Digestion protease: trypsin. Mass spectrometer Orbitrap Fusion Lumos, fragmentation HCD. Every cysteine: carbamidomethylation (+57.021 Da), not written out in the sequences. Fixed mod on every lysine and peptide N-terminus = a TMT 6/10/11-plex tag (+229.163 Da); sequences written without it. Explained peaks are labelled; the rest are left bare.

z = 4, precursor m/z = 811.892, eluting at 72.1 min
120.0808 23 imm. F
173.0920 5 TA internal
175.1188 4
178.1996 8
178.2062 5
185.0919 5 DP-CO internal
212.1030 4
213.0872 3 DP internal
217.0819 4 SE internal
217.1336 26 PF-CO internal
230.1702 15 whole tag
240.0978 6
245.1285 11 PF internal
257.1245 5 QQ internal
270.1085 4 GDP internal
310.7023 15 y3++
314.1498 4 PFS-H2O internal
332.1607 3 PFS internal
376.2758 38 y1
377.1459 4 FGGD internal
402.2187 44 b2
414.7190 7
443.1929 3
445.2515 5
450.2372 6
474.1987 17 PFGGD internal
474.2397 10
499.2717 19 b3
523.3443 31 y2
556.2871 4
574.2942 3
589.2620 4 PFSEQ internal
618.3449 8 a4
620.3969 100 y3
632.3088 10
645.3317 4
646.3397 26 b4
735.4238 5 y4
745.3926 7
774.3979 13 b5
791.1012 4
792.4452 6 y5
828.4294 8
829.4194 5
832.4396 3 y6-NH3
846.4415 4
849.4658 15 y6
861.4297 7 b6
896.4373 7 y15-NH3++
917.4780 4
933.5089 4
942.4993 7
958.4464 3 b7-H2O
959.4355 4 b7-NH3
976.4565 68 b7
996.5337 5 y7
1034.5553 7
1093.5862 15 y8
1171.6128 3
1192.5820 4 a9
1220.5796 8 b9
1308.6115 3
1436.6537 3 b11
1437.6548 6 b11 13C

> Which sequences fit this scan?
GDPFQSDPFSEQQTAATDPFGGDPFK [firm]

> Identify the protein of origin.
Epidermal growth factor receptor substrate 15-like 1 (Eps15l1, Q60902), residues 637 to 662.

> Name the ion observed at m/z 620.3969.
m/z: 620.3969 | Ion: y3 | Description: the last 3 residues (PFK), charge 1+

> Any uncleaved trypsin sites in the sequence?
There are none.

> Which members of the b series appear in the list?
b2, b3, b4, b5, b6, b7, b9 and b11.